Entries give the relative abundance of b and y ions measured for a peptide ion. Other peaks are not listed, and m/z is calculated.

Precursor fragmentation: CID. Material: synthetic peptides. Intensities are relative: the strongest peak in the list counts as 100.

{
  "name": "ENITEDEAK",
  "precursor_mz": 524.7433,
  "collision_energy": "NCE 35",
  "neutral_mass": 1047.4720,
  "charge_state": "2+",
  "peak_list": [[218.150,6,"y2"],[231.613,1,"y4^2"],[244.093,8,"b2"],[346.659,2,"y6^2"],[347.193,6,"y3"],[357.177,5,"b3"],[403.201,8,"y7^2"],[458.225,1,"b4"],[460.222,1,"y8^2"],[462.219,49,"y4"],[591.262,48,"y5"],[692.310,100,"y6"],[805.394,13,"y7"],[831.337,2,"b7"],[902.374,1,"b8"]]
}

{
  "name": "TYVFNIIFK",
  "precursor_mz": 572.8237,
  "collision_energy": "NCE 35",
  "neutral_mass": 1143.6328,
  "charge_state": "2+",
  "peak_list": [[265.118,35,"b2"],[294.181,6,"y2"],[364.187,13,"b3"],[407.265,4,"y3"],[440.768,4,"y7^2"],[511.255,3,"b4"],[520.349,2,"y4"],[522.300,3,"y8^2"],[634.392,8,"y5"],[738.382,2,"b6"],[781.461,42,"y6"],[851.466,4,"b7"],[880.529,100,"y7"],[998.535,2,"b8"]]
}

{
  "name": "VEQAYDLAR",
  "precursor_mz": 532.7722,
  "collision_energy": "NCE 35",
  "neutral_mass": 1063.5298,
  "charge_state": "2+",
  "peak_list": [[175.119,11,"y1"],[229.118,6,"b2"],[246.156,18,"y2"],[357.177,7,"b3"],[359.240,17,"y3"],[418.717,49,"y7^2"],[428.214,7,"b4"],[474.267,100,"y4"],[483.238,2,"y8^2"],[591.277,5,"b5"],[637.330,69,"y5"],[706.304,1,"b6"],[708.367,52,"y6"],[819.388,5,"b7"],[836.426,21,"y7"],[890.425,4,"b8"]]
}

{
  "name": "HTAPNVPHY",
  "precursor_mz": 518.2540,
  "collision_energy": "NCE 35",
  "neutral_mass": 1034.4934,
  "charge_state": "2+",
  "peak_list": [[182.081,2,"y1"],[239.114,46,"b2"],[310.151,13,"b3"],[319.140,18,"y2"],[359.188,1,"b7^2"],[363.682,4,"y6^2"],[399.201,2,"y7^2"],[416.193,92,"y3"],[427.717,100,"b8^2"],[620.315,67,"b6"],[629.304,2,"y5"],[717.368,11,"b7"],[726.357,43,"y6"],[797.394,75,"y7"],[854.427,2,"b8"],[898.442,33,"y8"]]
}

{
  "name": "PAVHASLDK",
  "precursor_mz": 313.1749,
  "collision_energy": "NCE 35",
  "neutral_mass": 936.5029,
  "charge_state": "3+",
  "peak_list": [[131.574,4,"y2^2"],[147.113,25,"y1"],[169.097,10,"b2"],[203.116,74,"b4^2"],[231.632,1,"y4^2"],[238.634,22,"b5^2"],[262.140,6,"y2"],[267.150,19,"y5^2"],[268.166,7,"b3"],[282.150,22,"b6^2"],[335.680,36,"y6^2"],[338.692,8,"b7^2"],[375.224,21,"y3"],[385.214,27,"y7^2"],[396.206,100,"b8^2"],[405.224,82,"b4"],[420.732,95,"y8^2"],[462.256,44,"y4"],[476.262,4,"b5"],[533.293,33,"y5"],[563.294,4,"b6"],[670.352,2,"y6"],[676.378,1,"b7"]]
}

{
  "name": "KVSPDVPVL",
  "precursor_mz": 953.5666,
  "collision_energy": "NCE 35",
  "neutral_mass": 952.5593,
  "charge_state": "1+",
  "peak_list": [[315.203,1,"b3"],[328.223,12,"y3"],[412.255,1,"b4"],[427.292,4,"y4"],[527.282,19,"b5"],[626.351,100,"b6"],[639.371,18,"y6"],[723.404,3,"b7"],[726.403,14,"y7"],[822.472,33,"b8"],[825.472,1,"y8"]]
}

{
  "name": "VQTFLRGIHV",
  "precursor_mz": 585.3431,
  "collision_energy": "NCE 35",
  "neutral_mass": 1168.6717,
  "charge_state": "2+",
  "peak_list": [[228.134,11,"b2"],[255.145,20,"y2"],[329.182,6,"b3"],[368.229,1,"y3"],[373.221,1,"b6^2"],[421.256,4,"y7^2"],[425.251,7,"y4"],[458.274,5,"b8^2"],[471.780,24,"y8^2"],[476.250,1,"b4"],[526.804,100,"b9^2"],[535.809,46,"y9^2"],[581.352,1,"y5"],[694.436,9,"y6"],[745.436,7,"b6"],[802.457,2,"b7"],[841.504,15,"y7"],[915.541,57,"b8"],[942.552,48,"y8"],[1052.600,1,"b9"]]
}

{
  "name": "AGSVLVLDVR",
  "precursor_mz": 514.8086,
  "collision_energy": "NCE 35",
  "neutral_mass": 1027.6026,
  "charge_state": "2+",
  "peak_list": [[175.119,4,"y1"],[216.098,6,"b3"],[274.187,35,"y2"],[315.166,14,"b4"],[357.729,4,"y6^2"],[389.214,54,"y3"],[407.263,2,"y7^2"],[428.250,40,"b5"],[450.779,13,"y8^2"],[479.290,8,"y9^2"],[502.298,79,"y4"],[527.319,26,"b6"],[601.367,100,"y5"],[640.403,36,"b7"],[714.451,94,"y6"],[755.430,21,"b8"],[813.519,6,"y7"],[854.498,6,"b9"],[900.551,3,"y8"]]
}

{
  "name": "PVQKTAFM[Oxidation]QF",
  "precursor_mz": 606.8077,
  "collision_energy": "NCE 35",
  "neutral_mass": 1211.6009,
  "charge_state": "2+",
  "peak_list": [[197.128,30,"b2"],[277.668,5,"b5^2"],[294.145,34,"y2"],[313.187,2,"b6^2"],[325.187,51,"b3"],[386.721,2,"b7^2"],[441.180,64,"y3"],[453.282,30,"b4"],[460.239,15,"b8^2"],[508.747,14,"y8^2"],[524.268,83,"b9^2"],[554.330,20,"b5"],[558.281,10,"y9^2"],[588.249,68,"y4"],[625.367,51,"b6"],[659.286,14,"y5"],[760.333,28,"y6"],[772.435,66,"b7"],[888.428,48,"y7"],[919.471,80,"b8"],[1016.487,100,"y8"],[1047.529,7,"b9"],[1115.555,9,"y9"]]
}

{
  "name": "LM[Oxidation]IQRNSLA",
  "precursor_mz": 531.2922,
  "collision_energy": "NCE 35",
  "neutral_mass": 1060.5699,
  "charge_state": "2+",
  "peak_list": [[203.139,4,"y2"],[261.127,12,"b2"],[290.171,2,"y3"],[329.689,4,"b5^2"],[344.690,7,"y6^2"],[374.211,7,"b3"],[386.710,4,"b6^2"],[401.233,4,"y7^2"],[404.214,4,"y4"],[430.226,52,"b7^2"],[474.750,23,"y8^2"],[486.768,100,"b8^2"],[502.269,11,"b4"],[560.315,15,"y5"],[658.370,9,"b5"],[688.374,16,"y6"],[772.413,6,"b6"],[801.458,44,"y7"],[859.445,23,"b7"],[948.493,2,"y8"]]
}